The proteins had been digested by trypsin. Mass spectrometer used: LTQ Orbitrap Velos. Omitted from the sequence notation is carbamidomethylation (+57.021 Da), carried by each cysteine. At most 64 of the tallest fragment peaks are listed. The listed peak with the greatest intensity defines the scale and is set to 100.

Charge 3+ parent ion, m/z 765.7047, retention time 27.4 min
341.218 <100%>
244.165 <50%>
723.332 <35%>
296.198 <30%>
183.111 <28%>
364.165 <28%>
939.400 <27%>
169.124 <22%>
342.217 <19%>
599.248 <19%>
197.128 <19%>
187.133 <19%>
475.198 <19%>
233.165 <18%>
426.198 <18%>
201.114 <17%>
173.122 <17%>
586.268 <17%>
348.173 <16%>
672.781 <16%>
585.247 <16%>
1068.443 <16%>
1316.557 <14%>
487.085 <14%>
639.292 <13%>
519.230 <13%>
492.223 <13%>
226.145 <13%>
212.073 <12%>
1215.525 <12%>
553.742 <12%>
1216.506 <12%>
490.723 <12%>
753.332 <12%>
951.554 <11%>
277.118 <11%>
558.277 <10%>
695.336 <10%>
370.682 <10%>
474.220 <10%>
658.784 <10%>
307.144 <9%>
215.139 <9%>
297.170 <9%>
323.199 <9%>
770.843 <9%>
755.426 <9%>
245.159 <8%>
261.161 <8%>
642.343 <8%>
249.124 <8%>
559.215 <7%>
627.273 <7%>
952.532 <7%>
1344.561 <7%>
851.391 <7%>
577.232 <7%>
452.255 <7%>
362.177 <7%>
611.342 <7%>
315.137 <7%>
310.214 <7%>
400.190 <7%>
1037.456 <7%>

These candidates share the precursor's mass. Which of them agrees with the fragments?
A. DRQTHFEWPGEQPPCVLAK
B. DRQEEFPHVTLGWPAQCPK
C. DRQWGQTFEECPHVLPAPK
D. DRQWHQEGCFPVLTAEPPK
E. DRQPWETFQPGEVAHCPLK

Selected: D, DRQWHQEGCFPVLTAEPPK.

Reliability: confident
Annotation: y2 at 244.165, internal-PVL at 310.214, y3 at 341.218, b5++ at 362.177, b3 at 400.190, b6++ at 426.198, y4-H2O at 452.255, b7++ at 490.723, b8++ at 519.230, a4 at 558.277, b4 at 586.268, b9++ at 599.248, internal-PVLTAE at 611.342, y6 at 642.343, b10++ at 672.781, a5 at 695.336, b5 at 723.332, y7 at 755.426, b12++ at 770.843, b6 at 851.391, y9 at 951.554, b8 at 1037.456, a10 at 1316.557, b10 at 1344.561
Probably mixed in: VTLFEGENFQGCK/2 at m/z 764.86, with y2 at 307.144, y3 at 364.165, y4 at 492.223, y5 at 639.292, y6 at 753.332, y8 at 939.400, y9 at 1068.443